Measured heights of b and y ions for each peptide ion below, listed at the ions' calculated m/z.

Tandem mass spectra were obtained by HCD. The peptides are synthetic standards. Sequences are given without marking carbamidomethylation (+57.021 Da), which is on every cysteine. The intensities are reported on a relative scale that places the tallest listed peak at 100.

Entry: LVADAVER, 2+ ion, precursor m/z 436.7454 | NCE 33
[660.331, 100.00%] [y(6)+]
[175.119, 47.78%] [y(1)+]
[474.267, 41.53%] [y(4)+]
[213.160, 21.47%] [b(2)+]
[589.294, 15.31%] [y(5)+]
[759.400, 14.82%] [y(7)+]
[304.162, 3.99%] [y(2)+]
[403.230, 3.70%] [y(3)+]
[284.197, 1.31%] [b(3)+]

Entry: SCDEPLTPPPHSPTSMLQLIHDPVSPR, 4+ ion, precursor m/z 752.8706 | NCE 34
[555.325, 100.00%] [y(5)+]
[807.411, 42.31%] [y(7)+]
[248.070, 40.48%] [b(2)+]
[1055.049, 33.35%] [y(19)++]
[363.097, 32.52%] [b(3)+]
[736.053, 30.69%] [y(20)+++]
[703.702, 25.83%] [y(19)+++]
[670.352, 19.01%] [y(6)+]
[920.495, 18.98%] [y(8)+]
[175.119, 17.76%] [y(1)+]
[404.209, 16.03%] [y(7)++]
[1033.579, 15.16%] [y(9)+]
[1006.523, 15.00%] [y(18)++]
[671.351, 13.77%] [y(18)+++]
[1103.576, 11.29%] [y(20)++]
[845.951, 11.27%] [y(15)++]
[889.467, 10.18%] [y(16)++]
[460.751, 9.92%] [y(8)++]
[492.139, 8.94%] [b(4)+]
[639.000, 8.14%] [y(17)+++]
[1161.637, 8.09%] [y(10)+]
[957.996, 7.81%] [y(17)++]
[272.172, 5.83%] [y(2)+]
[1690.895, 5.70%] [y(15)+]
[769.735, 5.50%] [y(21)+++]
[589.192, 4.52%] [b(5)+]

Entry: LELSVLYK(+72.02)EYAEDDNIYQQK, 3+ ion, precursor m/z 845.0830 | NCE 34
[566.293, 100.00%] [y(4)+]
[243.134, 81.15%] [b(2)+]
[1152.517, 43.48%] [y(9)+]
[1023.474, 38.92%] [y(8)+]
[1223.554, 38.50%] [y(10)+]
[1386.617, 34.11%] [y(11)+]
[147.113, 30.13%] [y(1)+]
[275.171, 26.90%] [y(2)+]
[908.447, 22.22%] [y(7)+]
[403.230, 21.57%] [y(3)+]
[793.420, 18.59%] [y(6)+]
[1515.660, 16.69%] [y(12)+]
[443.250, 15.36%] [b(4)+]
[356.218, 14.86%] [b(3)+]
[679.377, 14.23%] [y(5)+]
[542.318, 13.66%] [b(5)+]
[655.403, 12.29%] [b(6)+]

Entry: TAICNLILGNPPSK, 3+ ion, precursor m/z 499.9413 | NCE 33
[428.250, 100.00%] [y(4)+]
[712.399, 90.97%] [y(7)+]
[599.315, 42.70%] [y(6)+]
[673.334, 26.25%] [b(6)+]
[560.250, 26.12%] [b(5)+]
[234.145, 18.86%] [y(2)+]
[825.483, 16.13%] [y(8)+]
[147.113, 14.72%] [y(1)+]
[331.198, 13.57%] [y(3)+]
[173.092, 11.23%] [b(2)+]
[542.293, 9.95%] [y(5)+]
[286.176, 9.53%] [b(3)+]
[446.207, 3.67%] [b(4)+]
[786.418, 3.08%] [b(7)+]

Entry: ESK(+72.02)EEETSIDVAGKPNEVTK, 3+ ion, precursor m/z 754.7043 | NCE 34
[687.367, 100.00%] [y(6)+]
[943.521, 79.59%] [y(9)+]
[1157.616, 66.21%] [y(11)+]
[872.484, 60.16%] [y(8)+]
[417.198, 36.96%] [b(3)+]
[248.160, 34.28%] [y(2)+]
[729.894, 29.22%] [y(14)++]
[923.457, 28.61%] [y(17)++]
[858.936, 27.22%] [y(16)++]
[147.113, 24.60%] [y(1)+]
[1042.589, 23.21%] [y(10)+]
[794.415, 22.30%] [y(15)++]
[679.370, 17.50%] [y(13)++]
[1357.732, 17.04%] [y(13)+]
[1270.700, 15.71%] [y(12)+]
[815.462, 14.58%] [y(7)+]
[347.229, 12.29%] [y(3)+]
[579.312, 11.18%] [y(11)++]
[675.283, 11.02%] [b(5)+]
[635.854, 10.46%] [y(12)++]
[804.326, 9.78%] [b(6)+]
[217.082, 9.06%] [b(2)+]
[1458.780, 8.88%] [y(14)+]
[521.798, 7.59%] [y(10)++]
[472.264, 6.73%] [y(9)++]
[546.241, 5.03%] [b(4)+]

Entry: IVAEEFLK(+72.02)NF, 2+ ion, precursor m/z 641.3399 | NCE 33
[213.160, 100.00%] [b(2)+]
[280.129, 66.94%] [y(2)+]
[166.086, 66.70%] [y(1)+]
[689.350, 57.86%] [b(6)+]
[284.197, 26.15%] [b(3)+]
[802.435, 25.22%] [b(7)+]
[480.245, 22.90%] [y(3)+]
[542.282, 19.93%] [b(5)+]
[413.239, 10.89%] [b(4)+]
[435.224, 5.23%] [y(6)++]

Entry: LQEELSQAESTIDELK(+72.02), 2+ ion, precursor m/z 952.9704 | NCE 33
[242.150, 100.00%] [b(2)+]
[1292.622, 81.30%] [y(11)+]
[1077.531, 40.97%] [y(9)+]
[576.288, 39.31%] [y(4)+]
[371.193, 36.47%] [b(3)+]
[1006.494, 34.62%] [y(8)+]
[500.235, 33.72%] [b(4)+]
[1663.791, 32.15%] [y(14)+]
[877.451, 31.76%] [y(7)+]

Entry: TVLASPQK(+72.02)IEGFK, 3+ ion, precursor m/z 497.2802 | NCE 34
[201.123, 100.00%] [b(2)+]
[793.445, 64.01%] [y(6)+]
[593.329, 30.32%] [y(5)+]
[294.181, 19.79%] [y(2)+]
[147.113, 17.83%] [y(1)+]
[314.207, 15.58%] [b(3)+]
[397.226, 7.54%] [y(6)++]
[385.245, 5.99%] [b(4)+]
[472.277, 4.24%] [b(5)+]

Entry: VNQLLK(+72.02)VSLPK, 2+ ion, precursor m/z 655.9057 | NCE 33
[244.166, 100.00%] [y(2)+]
[856.550, 79.98%] [y(7)+]
[743.466, 66.06%] [y(6)+]
[969.634, 57.18%] [y(8)+]
[342.177, 51.61%] [b(3)+]
[214.119, 50.10%] [b(2)+]
[147.113, 42.09%] [y(1)+]
[444.282, 38.48%] [y(4)+]
[543.350, 36.18%] [y(5)+]
[1097.693, 22.35%] [y(9)+]
[357.250, 15.14%] [y(3)+]
[455.261, 10.89%] [b(4)+]